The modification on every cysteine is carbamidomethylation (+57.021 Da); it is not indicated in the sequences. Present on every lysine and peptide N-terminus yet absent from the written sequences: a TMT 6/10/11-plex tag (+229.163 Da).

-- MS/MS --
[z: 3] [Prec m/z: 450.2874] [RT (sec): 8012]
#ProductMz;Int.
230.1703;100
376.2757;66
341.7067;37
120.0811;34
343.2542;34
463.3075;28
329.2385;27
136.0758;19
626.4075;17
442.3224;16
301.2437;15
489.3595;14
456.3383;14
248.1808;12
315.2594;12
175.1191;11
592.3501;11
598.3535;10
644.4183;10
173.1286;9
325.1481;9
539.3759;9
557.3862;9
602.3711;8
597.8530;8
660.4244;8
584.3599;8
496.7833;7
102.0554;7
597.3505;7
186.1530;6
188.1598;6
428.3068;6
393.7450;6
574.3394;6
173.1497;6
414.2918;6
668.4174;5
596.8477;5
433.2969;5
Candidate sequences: {"IITSIESK": "99%"}
Monoisotopic mass: 1347.8379 Da
Mass error: +1.8 ppm
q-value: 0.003
Residues whose order the peaks leave open: none
Annotated peaks:
whole tag 230.1703
y1 376.2757
b1 343.2542
y2 463.3075
b4-H2O 626.4075
b2 456.3383
a1 315.2594
y3 592.3501
b4 644.4183
b3-H2O 539.3759
b3 557.3862
immonium E 102.0554
y3-H2O 574.3394

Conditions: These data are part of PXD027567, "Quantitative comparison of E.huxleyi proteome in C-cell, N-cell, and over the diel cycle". Sample organism: Emiliania huxleyi. The proteins had been digested by trypsin. The instrument was Q Exactive HF, and the fragmentation method was HCD.